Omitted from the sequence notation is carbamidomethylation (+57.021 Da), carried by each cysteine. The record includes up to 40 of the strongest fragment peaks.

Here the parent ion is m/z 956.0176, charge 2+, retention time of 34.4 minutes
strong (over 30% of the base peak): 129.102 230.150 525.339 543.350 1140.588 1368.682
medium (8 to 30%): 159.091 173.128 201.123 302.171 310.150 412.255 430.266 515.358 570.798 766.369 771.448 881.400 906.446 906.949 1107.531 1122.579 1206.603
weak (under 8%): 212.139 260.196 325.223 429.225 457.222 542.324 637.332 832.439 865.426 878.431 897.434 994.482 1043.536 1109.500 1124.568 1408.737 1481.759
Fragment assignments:
1140.59 y10
1368.68 y12
543.35 b5
230.15 TK internal
525.34 b5-H2O
129.10 y1-H2O
201.12 b2
412.26 b4-H2O
430.27 b4
302.17 b3
173.13 a2
570.80 y10²⁺
771.45 b7
515.36 a5
1122.58 y10-H2O
1481.76 y13
637.33 PPNTQV internal
1043.54 y9
832.44 y7
260.20 y2
212.14 TK-H2O internal
Candidate peptides: {"SLTKLPMPPNTQVEDLK": "near certain"}
Chemical formula: C84H143N21O27S
Theoretical neutral mass: 1910.0183 Da
Error: +1.2 ppm
Matched intensity: 75%
Bonds covered: 8 of 16
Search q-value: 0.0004
Precursor neutral mass: 1910.021 Da
Residues whose order the peaks leave open: S1-L2, P6-M7, P9-N10, T11-D15, L16-K17

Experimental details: Protease for the digest: trypsin. Instrument | Orbitrap Fusion.